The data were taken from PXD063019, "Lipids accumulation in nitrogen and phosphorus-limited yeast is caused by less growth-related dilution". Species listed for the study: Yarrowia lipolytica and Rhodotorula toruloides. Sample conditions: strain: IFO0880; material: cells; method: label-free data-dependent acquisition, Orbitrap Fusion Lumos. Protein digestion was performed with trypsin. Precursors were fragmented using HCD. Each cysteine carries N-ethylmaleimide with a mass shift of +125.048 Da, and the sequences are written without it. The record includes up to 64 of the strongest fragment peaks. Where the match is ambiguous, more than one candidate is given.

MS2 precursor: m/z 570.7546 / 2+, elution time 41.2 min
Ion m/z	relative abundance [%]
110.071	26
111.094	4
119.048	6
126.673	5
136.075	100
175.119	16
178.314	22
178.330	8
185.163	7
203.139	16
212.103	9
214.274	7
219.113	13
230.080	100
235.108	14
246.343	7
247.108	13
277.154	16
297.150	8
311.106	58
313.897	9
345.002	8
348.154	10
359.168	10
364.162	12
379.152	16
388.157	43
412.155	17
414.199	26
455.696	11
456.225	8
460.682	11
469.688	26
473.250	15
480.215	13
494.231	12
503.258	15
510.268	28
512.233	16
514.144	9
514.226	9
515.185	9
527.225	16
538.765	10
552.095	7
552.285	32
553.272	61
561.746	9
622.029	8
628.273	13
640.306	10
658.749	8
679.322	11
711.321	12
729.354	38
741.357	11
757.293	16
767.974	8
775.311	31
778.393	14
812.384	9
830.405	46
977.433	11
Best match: YM(ox)TPEHYLA
How sure: almost certain
Modifications: oxidation on M2 | Elemental formula: C52H73N11O16S | Mass error: -1.0 ppm | Backbone bonds with an ion: 6 of 8 | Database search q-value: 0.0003 | Observed mass: 1139.495 Da
Ion assignments:
110.071  imm. H
136.075  imm. Y
203.139  y(2)
247.108  b(2)-CH4SO
277.154  internal YL
311.106  b(2)
348.154  b(3)-CH4SO
364.162  internal PEH
379.152  b(6)-H2O 2+
388.157  b(6) 2+
412.155  b(3)
460.682  b(7)-H2O 2+
469.688  b(7) 2+
480.215  y(8)-H2O 2+
503.258  y(4)
527.225  internal PEHY
561.746  prec-H2O 2+
640.306  internal PEHYL
729.354  y(6)
757.293  b(6)-H2O
775.311  b(6)
812.384  y(7)-H2O
830.405  y(7)
977.433  y(8)